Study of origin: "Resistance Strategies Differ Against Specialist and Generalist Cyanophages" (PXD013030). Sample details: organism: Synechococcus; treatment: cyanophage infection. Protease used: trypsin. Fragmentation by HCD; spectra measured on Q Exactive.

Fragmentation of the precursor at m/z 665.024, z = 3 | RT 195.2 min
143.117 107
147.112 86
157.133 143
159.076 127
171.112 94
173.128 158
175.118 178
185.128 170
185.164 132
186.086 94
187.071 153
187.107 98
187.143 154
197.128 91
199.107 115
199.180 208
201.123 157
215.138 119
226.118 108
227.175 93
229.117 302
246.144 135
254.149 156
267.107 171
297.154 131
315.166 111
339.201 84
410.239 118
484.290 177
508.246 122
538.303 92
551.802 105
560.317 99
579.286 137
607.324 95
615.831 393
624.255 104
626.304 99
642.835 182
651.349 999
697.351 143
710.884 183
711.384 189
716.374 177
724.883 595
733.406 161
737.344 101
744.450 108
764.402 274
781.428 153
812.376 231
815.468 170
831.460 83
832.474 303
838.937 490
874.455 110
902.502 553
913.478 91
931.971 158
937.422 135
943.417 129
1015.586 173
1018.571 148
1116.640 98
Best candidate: HEGAIAK[Carbamidomethyl]PQLQAFLDANL (90%)
PTMs: carbamidomethylation on K7 | Molecular formula: C89H141N25O27 | Explained intensity: 39% | Backbone bonds with an ion: 11 of 17 | Measured neutral mass: 1992.050 Da | Stretches of unproven order: H1-E2, G3-I5, P8-L10, N17-L18
Matched peaks: [(229.117, "y2-NH3"), (246.144, "y2"), (267.107, "b2"), (339.201, "int(PQL)"), (508.246, "b5"), (551.802, "b10++"), (579.286, "b6"), (615.831, "b11++"), (642.835, "b12-NH3++"), (651.349, "b12++"), (716.374, "b13-NH3++"), (724.883, "b13++"), (764.402, "b7"), (781.428, "b14++"), (838.937, "b15++"), (874.455, "b16++")]